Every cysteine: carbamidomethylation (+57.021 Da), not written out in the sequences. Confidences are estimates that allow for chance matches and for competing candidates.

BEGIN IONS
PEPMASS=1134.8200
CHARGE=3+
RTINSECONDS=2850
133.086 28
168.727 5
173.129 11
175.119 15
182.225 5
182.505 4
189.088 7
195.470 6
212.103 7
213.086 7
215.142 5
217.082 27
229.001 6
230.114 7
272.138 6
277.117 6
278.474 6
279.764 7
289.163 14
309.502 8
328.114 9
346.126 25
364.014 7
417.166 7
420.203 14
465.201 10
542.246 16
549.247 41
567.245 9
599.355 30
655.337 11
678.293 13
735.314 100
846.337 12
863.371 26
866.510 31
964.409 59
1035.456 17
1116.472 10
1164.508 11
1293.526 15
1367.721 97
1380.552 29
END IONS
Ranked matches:
  SEELTLSEEATWSEEATQ(deam)SEEATQGEEMNR (confidence 0.65)
  SEELTLSEEATWSEEATQSEEATQGEEMNR picked at isotope +1 (confidence 0.25)
Either deamidation, or the instrument picked a heavier isotope.
Annotation, assuming the first: 175.119 [y1 +R]; 289.163 [y2 +N]; 420.203 [y3 +M]; 549.247 [y4 +E]; 678.293 [y5 +E]; 735.314 [y6 +G]; 863.371 [y7 +Q]; 964.409 [y8 +T]; 1035.456 [y9 +A]; 1164.508 [y10 +E]; 1293.526 [y11 +E]; 217.082 [b2 +SE]; 346.126 [b3 +E]; 272.138 [y2-NH3]; 846.337 [y7-NH3]; 328.114 [b3-H2O]; 542.246 [b5-H2O]; 655.337 [b6-H2O]; 189.088 [a2]; 212.103 [internal TQ-H2O]; 215.142 [internal LT]; 230.114 [internal TQ]; 417.166 [internal SEEA]

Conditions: Biological source: Homo sapiens. The proteins were cleaved with trypsin. Fragmentation | HCD.